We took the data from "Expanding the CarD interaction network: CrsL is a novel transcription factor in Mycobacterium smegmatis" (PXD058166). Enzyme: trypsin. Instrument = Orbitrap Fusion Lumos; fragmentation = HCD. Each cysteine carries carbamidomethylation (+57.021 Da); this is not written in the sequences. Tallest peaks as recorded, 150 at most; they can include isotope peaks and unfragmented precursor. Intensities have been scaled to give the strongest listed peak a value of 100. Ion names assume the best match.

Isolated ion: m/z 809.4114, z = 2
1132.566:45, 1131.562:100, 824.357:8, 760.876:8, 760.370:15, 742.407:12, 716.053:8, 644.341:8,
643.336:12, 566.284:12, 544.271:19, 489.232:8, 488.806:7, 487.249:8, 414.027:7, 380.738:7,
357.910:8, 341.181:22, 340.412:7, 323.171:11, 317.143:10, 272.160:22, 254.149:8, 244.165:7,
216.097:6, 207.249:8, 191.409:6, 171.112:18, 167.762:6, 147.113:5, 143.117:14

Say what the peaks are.
147.113 -> y1 | 244.165 -> y2 | 544.271 -> y5 | 643.336 -> y6 | 742.407 -> y7 | 566.284 -> y10^2+ | 171.112 -> b2 | 272.160 -> b3 | 487.249 -> b5 | 1131.562 -> b11 | 254.149 -> b3-18 | 341.181 -> b4-18 | 143.117 -> a2 | 216.097 -> int. SQ | 317.143 -> int. TSQ | 489.232 -> int. PEYV | 644.341 -> y6 M+1 | 1132.566 -> b11 M+1

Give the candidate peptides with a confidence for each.
GITSQPEYVVGDQPK
Est. probability: 0.99